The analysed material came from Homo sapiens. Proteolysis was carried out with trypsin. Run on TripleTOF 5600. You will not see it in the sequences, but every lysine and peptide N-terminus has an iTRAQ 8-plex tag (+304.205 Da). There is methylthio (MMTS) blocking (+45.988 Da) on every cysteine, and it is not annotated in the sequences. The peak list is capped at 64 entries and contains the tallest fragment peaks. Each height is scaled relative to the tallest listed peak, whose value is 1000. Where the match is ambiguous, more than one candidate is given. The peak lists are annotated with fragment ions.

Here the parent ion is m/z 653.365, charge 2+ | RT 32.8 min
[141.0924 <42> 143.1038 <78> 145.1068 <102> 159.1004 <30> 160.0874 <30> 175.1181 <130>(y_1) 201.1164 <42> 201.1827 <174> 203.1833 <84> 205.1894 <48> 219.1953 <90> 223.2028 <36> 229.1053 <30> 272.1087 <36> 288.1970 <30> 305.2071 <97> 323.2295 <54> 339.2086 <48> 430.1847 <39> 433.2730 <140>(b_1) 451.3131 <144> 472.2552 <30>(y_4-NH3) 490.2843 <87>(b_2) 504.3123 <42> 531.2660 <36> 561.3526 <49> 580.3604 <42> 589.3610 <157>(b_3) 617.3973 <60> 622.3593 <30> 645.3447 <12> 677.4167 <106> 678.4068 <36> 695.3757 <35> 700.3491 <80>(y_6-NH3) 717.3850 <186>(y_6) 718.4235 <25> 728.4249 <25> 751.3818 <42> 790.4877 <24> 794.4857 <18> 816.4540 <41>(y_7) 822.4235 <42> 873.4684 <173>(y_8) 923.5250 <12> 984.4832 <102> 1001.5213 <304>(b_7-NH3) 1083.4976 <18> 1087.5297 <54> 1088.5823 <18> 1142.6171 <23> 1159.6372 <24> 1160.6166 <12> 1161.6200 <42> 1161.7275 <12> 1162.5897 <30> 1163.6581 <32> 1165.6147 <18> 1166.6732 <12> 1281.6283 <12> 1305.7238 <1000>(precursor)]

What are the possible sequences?
QGVPMNSLR (95%)

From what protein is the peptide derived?
Small ubiquitin-related modifier 1 (SUMO1, P63165), residues 55 to 63.

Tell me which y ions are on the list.
y1, y6, y7 and y8.